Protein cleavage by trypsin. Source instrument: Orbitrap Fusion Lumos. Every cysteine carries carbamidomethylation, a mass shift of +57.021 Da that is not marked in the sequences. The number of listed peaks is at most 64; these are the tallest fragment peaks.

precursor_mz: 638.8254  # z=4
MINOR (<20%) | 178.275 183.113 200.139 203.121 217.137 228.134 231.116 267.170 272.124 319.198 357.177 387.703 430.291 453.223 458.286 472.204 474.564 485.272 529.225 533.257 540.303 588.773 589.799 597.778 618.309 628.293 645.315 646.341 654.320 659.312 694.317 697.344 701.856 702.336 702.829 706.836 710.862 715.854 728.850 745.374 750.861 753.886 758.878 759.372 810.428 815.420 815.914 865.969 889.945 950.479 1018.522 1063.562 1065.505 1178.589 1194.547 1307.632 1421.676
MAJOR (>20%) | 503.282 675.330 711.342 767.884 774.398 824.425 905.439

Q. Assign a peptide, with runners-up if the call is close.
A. NLEN[Deamidated]GSHLRGDINILMVGDPSTAK, 0.98

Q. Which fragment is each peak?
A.
  319.20 y3 +TAK
  503.28 y5 +PS
  618.31 y6 +D
  675.33 y7 +G
  774.40 y8 +V
  387.70 y8(2+)
  905.44 y9 +M
  453.22 y9(2+)
  1018.52 y10 +L
  646.34 y18(3+)
  228.13 b2 +NL
  357.18 b3 +E
  472.20 b4 +N[Deamidated]
  529.23 b5 +G
  1194.55 b11
  597.78 b11(2+)
  1307.63 b12 +I
  654.32 b12(2+)
  1421.68 b13 +N
  711.34 b13(2+)
  474.56 b13(3+)
  767.88 b14(2+) +I
  824.43 b15(2+) +L
  889.95 b16(2+) +M
  745.37 b21(3+)
  485.27 y5-18
  588.77 b11-18(2+)
  645.32 b12-18(2+)
  702.34 b13-18(2+)
  702.83 b13-17(2+)
  758.88 b14-18(2+)
  759.37 b14-17(2+)
  815.42 b15-18(2+)
  815.91 b15-17(2+)
  200.14 a2
  203.12 int. MV-28
  231.12 int. MV
  272.12 int. VGD

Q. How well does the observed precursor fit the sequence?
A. Error +1.0 ppm vs. calculated m/z 638.8248.

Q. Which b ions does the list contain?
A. b2, b3, b4, b5, b11, b12, b13, b14, b15, b16 and b21.

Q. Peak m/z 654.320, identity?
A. The ion observed at m/z 654.320 is b12(2+). It represents the first 12 residues (NLENGSHLRGDI), charge 2+.